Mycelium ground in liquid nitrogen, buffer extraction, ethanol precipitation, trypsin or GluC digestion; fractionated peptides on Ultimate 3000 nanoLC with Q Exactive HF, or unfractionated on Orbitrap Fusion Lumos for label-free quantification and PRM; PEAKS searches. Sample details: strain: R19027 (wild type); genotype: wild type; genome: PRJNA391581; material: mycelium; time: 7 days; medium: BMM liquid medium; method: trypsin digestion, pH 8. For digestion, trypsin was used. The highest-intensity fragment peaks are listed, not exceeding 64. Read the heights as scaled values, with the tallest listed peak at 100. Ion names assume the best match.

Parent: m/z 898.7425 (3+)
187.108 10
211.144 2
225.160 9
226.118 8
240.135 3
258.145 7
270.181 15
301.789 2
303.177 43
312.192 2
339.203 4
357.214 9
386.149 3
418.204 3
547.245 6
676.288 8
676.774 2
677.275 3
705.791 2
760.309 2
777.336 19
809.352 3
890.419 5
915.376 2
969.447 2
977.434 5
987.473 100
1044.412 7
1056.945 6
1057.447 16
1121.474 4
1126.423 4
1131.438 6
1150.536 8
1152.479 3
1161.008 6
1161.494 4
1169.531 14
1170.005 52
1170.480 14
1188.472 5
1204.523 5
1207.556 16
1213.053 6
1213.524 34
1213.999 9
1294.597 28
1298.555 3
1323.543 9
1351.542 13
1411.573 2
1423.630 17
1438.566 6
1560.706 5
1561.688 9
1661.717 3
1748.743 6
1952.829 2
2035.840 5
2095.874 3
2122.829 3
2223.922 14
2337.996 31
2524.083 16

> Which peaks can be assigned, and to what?
- y2, 303.177
- y3, 418.204
- y4, 547.245
- y5, 676.288
- y6, 777.336
- y7, 890.419
- y8, 987.473
- y9, 1150.536
- y10, 1207.556
- y11, 1294.597
- y12, 1423.630
- y18²⁺, 1056.945
- y20, 2337.996
- y22, 2524.083
- b3, 270.181
- b4, 357.214
- y6-NH3, 760.309
- y18-NH3, 2095.874
- y19-NH3, 2223.922
- b4-H2O, 339.203
- internal VS, 187.108
- internal PL, 211.144
- internal PQ, 226.118
- internal AVS-H2O, 240.135
- internal AVS, 258.145
- internal PLT, 312.192
- internal PQC(cam), 386.149
- internal PQC(cam)GFS, 677.275

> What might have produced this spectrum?
1. VAVSPQC(cam)GFSTHESGYPLTEEDQR - 99%

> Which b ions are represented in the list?
b3 and b4.